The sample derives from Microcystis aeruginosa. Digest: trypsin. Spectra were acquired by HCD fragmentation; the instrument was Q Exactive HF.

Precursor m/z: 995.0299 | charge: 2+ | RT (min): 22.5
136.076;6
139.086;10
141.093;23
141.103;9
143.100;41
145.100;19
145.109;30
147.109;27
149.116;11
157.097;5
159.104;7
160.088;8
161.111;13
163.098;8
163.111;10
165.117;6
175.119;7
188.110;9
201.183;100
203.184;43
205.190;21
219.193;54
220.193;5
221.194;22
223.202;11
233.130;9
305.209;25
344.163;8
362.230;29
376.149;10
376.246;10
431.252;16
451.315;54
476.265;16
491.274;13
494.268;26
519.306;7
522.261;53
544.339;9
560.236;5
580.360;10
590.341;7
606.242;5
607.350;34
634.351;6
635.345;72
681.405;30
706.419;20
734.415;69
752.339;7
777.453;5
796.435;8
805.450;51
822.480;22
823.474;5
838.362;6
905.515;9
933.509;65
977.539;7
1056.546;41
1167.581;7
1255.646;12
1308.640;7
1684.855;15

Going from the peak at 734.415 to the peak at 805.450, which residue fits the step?
A gap of 71.035 fits alanine (A), residue mass 71.037.

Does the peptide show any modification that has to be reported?
Yes. Reportable: an iTRAQ 8-plex tag on the N-terminus, carbamidomethylation on C2 and an iTRAQ 8-plex tag on K12.

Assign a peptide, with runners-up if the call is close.
[iTRAQ8plex]-GC[Carbamidomethyl]LVAQPYDTEK[iTRAQ8plex] - 99%

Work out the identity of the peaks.
| m/z | ion |
|---|---|
| 136.076 | imm Y |
| 305.209 | whole tag |
| 362.230 | b1 |
| 376.149 | internal PYD |
| 451.315 | y1 |
| 494.268 | a2 |
| 522.261 | b2 |
| 580.360 | y2 |
| 606.242 | internal PYDTE |
| 607.350 | a3 |
| 635.345 | b3 |
| 681.405 | y3 |
| 706.419 | a4 |
| 734.415 | b4 |
| 777.453 | a5 |
| 796.435 | y4 |
| 805.450 | b5 |
| 905.515 | a6 |
| 933.509 | b6 |
| 1056.546 | y6 |
| 1167.581 | y7-NH3 |
| 1255.646 | y8 |
| 1308.640 | b9 |

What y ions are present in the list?
y1, y2, y3, y4, y6 and y8.

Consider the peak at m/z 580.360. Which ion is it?
For m/z 580.360, the assignment is y2: the last 2 residues (EK), charge 1+.

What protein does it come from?
Glycine--tRNA ligase alpha subunit (glyQ, B0JSD7), residues 20 to 31.

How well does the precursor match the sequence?
The calculated value is m/z 995.0322, and the resulting error is -2.3 ppm.